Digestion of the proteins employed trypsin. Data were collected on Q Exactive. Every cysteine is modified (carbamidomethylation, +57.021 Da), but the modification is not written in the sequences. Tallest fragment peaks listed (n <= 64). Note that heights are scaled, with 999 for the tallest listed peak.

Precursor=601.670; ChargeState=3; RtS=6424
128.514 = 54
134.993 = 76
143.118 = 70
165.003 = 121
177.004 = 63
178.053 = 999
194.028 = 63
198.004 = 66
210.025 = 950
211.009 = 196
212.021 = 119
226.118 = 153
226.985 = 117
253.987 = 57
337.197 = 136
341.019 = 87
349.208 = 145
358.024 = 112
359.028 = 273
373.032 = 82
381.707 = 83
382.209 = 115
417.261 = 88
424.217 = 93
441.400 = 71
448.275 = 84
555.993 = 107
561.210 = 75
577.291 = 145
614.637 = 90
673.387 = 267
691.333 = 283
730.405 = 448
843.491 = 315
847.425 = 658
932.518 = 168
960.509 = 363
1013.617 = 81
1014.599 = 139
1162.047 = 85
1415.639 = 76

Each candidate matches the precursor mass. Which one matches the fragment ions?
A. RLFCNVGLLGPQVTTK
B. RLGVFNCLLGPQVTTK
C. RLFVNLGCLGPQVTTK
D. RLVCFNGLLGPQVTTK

The answer is A, RLFCNVGLLGPQVTTK.

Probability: 0.99
Interpreted peaks:
m/z 337.197: y6 2+
m/z 349.208: y3
m/z 382.209: internal GPQV
m/z 417.261: b3
m/z 424.217: b7 2+
m/z 448.275: y4
m/z 577.291: b4
m/z 673.387: y6
m/z 691.333: b5
m/z 730.405: y7
m/z 843.491: y8
m/z 847.425: b7
m/z 932.518: a8
m/z 960.509: b8